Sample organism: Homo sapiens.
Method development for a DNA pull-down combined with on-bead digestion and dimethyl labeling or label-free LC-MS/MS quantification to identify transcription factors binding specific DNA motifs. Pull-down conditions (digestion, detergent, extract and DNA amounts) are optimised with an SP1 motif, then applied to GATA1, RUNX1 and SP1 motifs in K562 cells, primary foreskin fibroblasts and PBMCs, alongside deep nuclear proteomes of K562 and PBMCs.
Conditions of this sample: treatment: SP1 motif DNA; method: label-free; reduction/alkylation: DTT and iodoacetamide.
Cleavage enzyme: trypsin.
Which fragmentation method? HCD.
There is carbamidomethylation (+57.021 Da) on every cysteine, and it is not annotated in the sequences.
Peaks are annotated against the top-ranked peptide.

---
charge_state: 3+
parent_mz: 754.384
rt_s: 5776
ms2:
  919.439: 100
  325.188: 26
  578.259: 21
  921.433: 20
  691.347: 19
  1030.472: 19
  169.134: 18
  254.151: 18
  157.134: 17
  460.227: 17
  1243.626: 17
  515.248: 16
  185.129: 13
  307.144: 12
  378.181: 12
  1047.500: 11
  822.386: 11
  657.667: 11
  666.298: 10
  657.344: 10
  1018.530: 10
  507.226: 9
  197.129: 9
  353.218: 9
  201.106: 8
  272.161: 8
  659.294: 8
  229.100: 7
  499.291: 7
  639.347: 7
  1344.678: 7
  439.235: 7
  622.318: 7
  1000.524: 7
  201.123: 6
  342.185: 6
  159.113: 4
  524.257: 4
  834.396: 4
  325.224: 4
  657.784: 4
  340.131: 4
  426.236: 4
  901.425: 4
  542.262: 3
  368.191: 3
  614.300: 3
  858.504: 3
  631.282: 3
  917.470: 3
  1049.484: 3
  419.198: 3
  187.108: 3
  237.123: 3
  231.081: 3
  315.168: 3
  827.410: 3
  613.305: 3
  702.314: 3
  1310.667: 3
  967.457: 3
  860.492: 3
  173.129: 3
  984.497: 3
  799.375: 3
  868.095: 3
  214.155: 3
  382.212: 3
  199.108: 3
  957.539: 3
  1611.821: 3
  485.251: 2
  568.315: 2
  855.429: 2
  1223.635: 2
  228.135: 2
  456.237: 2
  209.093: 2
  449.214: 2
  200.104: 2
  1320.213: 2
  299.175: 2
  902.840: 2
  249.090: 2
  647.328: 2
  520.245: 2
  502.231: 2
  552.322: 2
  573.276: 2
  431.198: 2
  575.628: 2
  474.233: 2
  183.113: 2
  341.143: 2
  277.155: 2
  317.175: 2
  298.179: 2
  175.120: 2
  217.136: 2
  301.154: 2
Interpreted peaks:
* 307.144 = y2 +CK
* 378.181 = y3 +A
* 507.226 = y4 +E
* 578.259 = y5 +A
* 691.347 = y6 +L
* 822.386 = y7 +M
* 919.439 = y8 +P
* 460.227 = y8^2
* 1047.500 = y9 +Q
* 524.257 = y9^2
* 1243.626 = y11 +PV
* 622.318 = y11^2
* 1344.678 = y12 +T
* 185.129 = b2 +AL
* 272.161 = b3 +S
* 499.291 = b5 +VQ
* 917.470 = b9
* 1018.530 = b10 +T
* 901.425 = y8-18
* 1030.472 = y9-17
* 515.248 = y9-18^2
* 613.305 = y11-18^2
* 254.151 = b3-18
* 353.218 = b4-18
* 552.322 = b6-18
* 639.347 = b7-18
* 1000.524 = b10-18
* 157.134 = a2
* 159.113 = SV-28 internal
* 169.134 = PV-28 internal
* 173.129 = LS-28 internal
* 183.113 = LS-18 internal
* 187.108 = SV internal
* 197.129 = PV internal
* 199.108 = TP internal
* 200.104 = QA internal
* 201.106 = PM-28 internal
* 201.123 = LS internal
* 228.135 = VQ internal
* 229.100 = PM internal
* 231.081 = M(+15.99)T-18 internal
* 249.090 = M(+15.99)T internal
* 298.179 = TPV internal
* 299.175 = VQA internal
* 315.168 = SVQ internal
* 325.188 = PVQ internal
* 342.185 = PML internal
* 419.198 = ASLM(+15.99) internal
* 426.236 = TPVQ internal
* 542.262 = PMLAE internal
Best hit: ALSVQASLM(+15.99)TPVQPMLAEACK [confident, 99%]
Chemical formula: C96H165N25O31S3
Calculated monoisotopic mass: 2260.1265 Da
Precursor neutral mass: 2260.130 Da
Order not fixed by the main ion series: A1-L2, V4-Q5, A6-M9, P11-V12, C20-K21